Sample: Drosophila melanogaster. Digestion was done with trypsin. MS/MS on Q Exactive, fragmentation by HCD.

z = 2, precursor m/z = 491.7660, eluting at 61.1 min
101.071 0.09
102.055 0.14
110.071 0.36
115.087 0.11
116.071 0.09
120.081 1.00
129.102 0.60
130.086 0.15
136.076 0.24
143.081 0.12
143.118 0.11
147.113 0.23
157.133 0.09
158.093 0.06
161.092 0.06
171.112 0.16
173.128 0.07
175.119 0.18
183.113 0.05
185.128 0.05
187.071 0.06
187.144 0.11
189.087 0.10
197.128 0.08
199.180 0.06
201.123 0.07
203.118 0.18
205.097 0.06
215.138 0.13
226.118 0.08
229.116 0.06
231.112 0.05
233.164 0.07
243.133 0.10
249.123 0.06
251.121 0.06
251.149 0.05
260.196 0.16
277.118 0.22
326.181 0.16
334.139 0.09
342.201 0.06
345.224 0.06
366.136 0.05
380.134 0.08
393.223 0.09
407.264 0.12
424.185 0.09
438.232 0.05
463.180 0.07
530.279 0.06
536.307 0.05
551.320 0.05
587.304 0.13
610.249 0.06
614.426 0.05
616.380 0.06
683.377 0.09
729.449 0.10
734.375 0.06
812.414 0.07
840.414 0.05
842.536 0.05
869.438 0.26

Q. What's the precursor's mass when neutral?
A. Neutral mass = 2 × (m/z − 1.00728) = 981.517 Da.

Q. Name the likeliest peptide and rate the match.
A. LGEFEFIK
Estimated confidence: high, 99%

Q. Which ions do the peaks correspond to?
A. 147.113 [y1], 260.196 [y2], 407.264 [y3], 536.307 [y4], 683.377 [y5], 812.414 [y6], 869.438 [y7], 171.112 [b2], 129.102 [y1-H2O], 130.086 [y1-NH3], 143.118 [a2], 334.139 [int GEF], 424.185 [int FEF], 463.180 [int GEFE], 102.055 [imm E], 120.081 [imm F]

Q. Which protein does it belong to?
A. Inositol hexakisphosphate and diphosphoinositol-pentakisphosphate kinase (l(1)G0196, Q9VR59), residues 90 to 97.

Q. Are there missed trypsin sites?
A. No missed cleavages.

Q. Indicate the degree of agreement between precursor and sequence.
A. theoretical_mz=491.7658; error=+0.3 ppm.